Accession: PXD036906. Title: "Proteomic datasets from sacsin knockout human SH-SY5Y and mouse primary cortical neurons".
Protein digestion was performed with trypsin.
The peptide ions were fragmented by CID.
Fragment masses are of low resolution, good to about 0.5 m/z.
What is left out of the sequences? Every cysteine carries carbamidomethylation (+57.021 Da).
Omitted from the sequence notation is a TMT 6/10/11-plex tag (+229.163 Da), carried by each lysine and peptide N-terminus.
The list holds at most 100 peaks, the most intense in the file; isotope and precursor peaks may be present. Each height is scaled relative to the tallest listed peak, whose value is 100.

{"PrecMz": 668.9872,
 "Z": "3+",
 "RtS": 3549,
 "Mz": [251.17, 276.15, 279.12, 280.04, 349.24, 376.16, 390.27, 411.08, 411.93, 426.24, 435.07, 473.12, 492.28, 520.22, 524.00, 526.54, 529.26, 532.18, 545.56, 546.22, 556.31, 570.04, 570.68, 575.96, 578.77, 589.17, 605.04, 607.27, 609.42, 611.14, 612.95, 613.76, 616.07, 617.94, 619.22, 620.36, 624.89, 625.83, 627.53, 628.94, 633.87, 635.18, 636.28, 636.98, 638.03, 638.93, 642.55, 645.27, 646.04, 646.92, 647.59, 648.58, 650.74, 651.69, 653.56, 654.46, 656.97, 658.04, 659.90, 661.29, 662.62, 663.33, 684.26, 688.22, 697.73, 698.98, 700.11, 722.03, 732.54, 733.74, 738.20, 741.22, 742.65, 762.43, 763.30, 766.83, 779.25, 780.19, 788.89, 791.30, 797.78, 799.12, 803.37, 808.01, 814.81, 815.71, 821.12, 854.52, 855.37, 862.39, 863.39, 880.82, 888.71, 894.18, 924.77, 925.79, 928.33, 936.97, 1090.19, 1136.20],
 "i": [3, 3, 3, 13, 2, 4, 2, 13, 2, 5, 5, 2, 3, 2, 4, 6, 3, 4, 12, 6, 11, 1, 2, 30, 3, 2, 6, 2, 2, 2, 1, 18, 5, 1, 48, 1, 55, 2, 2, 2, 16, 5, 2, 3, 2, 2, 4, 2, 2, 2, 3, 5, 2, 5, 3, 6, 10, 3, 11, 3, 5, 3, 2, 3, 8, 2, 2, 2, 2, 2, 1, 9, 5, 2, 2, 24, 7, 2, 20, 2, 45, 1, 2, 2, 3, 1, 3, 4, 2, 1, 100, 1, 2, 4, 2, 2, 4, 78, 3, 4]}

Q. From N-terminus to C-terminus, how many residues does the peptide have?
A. Peptide length = 16 residues.

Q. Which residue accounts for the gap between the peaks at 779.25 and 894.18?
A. That is a gap of 114.93, so it matches aspartate (D) (residue mass 115.03).

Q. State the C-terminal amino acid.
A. Asparagine [N].

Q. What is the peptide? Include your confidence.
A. HMAQTANQDPASIMFN, probability 0.99

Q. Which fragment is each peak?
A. y2 at 280.04 | y3 at 411.08 | y5 at 611.14 | y7 at 779.25 | y8 at 894.18 | b8²⁺ at 556.31 | b9²⁺ at 613.76 | b12²⁺ at 741.22 | b13²⁺ at 797.78 | b14²⁺ at 863.39 | b15²⁺ at 936.97 | b13-H2O²⁺ at 788.89 | y3 iso1 at 411.93 | y7 iso1 at 780.19

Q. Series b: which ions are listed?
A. b8, b9, b12, b13, b14 and b15.

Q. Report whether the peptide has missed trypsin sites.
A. No site was missed.

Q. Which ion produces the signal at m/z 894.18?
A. You are looking at y8 at m/z 894.18, which corresponds to the last 8 residues (DPASIMFN), charge 1+.